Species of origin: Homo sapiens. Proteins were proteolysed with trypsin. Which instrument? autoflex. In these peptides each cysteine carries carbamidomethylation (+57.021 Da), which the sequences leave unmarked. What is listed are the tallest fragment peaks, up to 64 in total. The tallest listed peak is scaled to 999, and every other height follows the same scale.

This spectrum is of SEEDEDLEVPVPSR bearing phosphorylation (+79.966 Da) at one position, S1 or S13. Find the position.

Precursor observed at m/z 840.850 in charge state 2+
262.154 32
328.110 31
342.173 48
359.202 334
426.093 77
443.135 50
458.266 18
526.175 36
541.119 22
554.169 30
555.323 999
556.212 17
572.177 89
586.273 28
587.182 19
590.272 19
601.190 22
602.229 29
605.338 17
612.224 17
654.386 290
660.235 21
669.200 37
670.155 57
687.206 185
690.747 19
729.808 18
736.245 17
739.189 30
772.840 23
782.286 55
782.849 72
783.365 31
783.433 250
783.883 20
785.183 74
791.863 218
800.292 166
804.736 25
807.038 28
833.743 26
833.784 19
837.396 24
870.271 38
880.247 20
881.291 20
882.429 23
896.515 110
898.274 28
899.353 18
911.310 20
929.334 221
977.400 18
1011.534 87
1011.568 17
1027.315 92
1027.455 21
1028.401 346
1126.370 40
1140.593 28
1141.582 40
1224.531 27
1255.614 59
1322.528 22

The answer is S1, corresponding to S[Phospho]EEDEDLEVPVPSR. The ions y3 at 359.202, y5 at 555.323 and y6 at 654.386 fit S1 and not S13.

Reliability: 99%
Fragment assignments:
y2	262.15
y3	359.20
y4	458.27
y5	555.32
y6	654.39
y7	783.43
y8	896.52
y9	1011.53
y10	1140.59
y11	1255.61
b3	426.09
b4	541.12
b5	670.16
b6	785.18
b7	898.27
b8	1027.32
b9	1126.37
b11	1322.53
y3-NH3	342.17
b3-H3PO4	328.11
b4-H3PO4	443.14
b5-H3PO4	572.18
b6-H3PO4	687.21
b7-H3PO4	800.29
b7-H2O	880.25
b8-H3PO4	929.33
b9-H3PO4	1028.40
b11-H3PO4	1224.53
a7	870.27
precursor-H3PO4++	791.86